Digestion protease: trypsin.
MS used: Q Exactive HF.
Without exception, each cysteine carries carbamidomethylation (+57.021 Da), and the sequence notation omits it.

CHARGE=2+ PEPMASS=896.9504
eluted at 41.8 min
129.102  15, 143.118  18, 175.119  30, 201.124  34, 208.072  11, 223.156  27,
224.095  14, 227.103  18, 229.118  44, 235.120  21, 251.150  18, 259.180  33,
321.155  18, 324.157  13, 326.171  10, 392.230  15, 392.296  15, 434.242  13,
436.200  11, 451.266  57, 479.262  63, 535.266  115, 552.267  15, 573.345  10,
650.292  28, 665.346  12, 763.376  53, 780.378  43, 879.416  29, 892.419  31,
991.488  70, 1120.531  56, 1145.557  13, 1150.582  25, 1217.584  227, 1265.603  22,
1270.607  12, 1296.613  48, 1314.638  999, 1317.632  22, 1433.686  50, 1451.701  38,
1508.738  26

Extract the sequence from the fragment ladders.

From precursor m/z 896.9504 and charge 2+, the neutral mass comes to 1791.886 Da.

y series (read from the C-terminus; start 19.018, water plus a proton):
y1 175.119: +156.101 = R
y3 436.200: +261.081 = a gap that fits C(+57.02) + T, or M(+15.99) + N (order open)
y4 535.266: +99.066 = V
y5 650.292: +115.026 = D
y6 763.376: +113.084 = L/I
y7 892.419: +129.043 = E
y8 991.488: +99.069 = V
y9 1120.531: +129.043 = E
y10 1217.584: +97.053 = P
y11 1314.638: +97.054 = P
y12 1451.701: +137.063 = H
Subtract the last y ion from the whole peptide (MH+): 341.19 = residues not identified by this step

b series, reading in from the N-terminus, initial value a proton (1.007):
b2 229.118: +228.111 = a gap that fits D + L/I, or E + V, or M + P (order open)
b4 479.262: +250.144 = a gap that fits H + L/I (order open)

Between the cleavages of b 229.118 and y 1451.701, by the precursor mass: 113.08 = L/I

Together the steps give <228.111>LHPPEVELDV<261.081>R, with each open stretch written as its mass. Leu and Ile weigh the same, so both are written L.

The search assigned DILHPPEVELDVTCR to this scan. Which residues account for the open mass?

DI weighs 228.111, for the gap of 228.111.
TC[+57.0215] weighs 261.078, for the gap of 261.081.
The whole peptide comes to 1791.883 Da, against 1791.886 measured.

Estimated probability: 0.99
Annotated peaks: 1314.64 y11 | 1217.58 y10 | 535.27 y4 | 991.49 y8 | 479.26 b4 | 451.27 a4 | 1120.53 y9 | 763.38 y6 | 1433.69 y12-H2O | 229.12 b2 | 1451.70 y12 | 201.12 a2 | 892.42 y7 | 175.12 y1 | 650.29 y5 | 223.16 int LH-CO | 235.12 int HP | 227.10 int PE | 251.15 int LH | 552.27 int PPEVE | 324.16 int PPE | 665.35 int PPEVEL | 436.20 y3 | 326.17 int PEV